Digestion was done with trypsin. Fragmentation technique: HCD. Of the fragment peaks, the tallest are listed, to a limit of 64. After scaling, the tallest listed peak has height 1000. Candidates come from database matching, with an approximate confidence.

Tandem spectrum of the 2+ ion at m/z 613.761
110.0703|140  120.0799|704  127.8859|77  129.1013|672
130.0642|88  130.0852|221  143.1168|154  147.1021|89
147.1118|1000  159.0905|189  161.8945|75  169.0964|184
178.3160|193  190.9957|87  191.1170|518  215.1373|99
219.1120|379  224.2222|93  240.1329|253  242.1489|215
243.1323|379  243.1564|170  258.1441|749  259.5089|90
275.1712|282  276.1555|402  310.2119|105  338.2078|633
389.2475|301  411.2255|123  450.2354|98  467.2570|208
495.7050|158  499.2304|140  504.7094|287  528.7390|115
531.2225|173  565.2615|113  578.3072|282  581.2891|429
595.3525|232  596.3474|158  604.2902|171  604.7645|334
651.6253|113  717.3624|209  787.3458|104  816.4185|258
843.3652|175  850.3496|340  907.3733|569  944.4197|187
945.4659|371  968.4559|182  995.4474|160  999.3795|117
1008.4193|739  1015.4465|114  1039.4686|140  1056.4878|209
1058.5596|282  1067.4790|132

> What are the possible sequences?
FATGGC(nem)DGM(ox)VK, high

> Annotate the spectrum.
147.1118 y1
450.2354 y4
565.2615 y5
850.3496 y7
907.3733 y8
1008.4193 y9
504.7094 y9++
219.1120 b2
129.1013 y1-H2O
130.0852 y1-NH3
843.3652 y8-CH4SO
495.7050 y9-H2O++
1015.4465 y10-CH4SO
531.2225 y10-H2O++
191.1170 a2
604.7645 precursor-H2O++
120.0799 Imm-F

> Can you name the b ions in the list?
b2.

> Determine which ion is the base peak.
m/z 147.1118 corresponds to y1, i.e. the last residue (K), charge 1+.

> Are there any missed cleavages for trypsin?
Count: 0.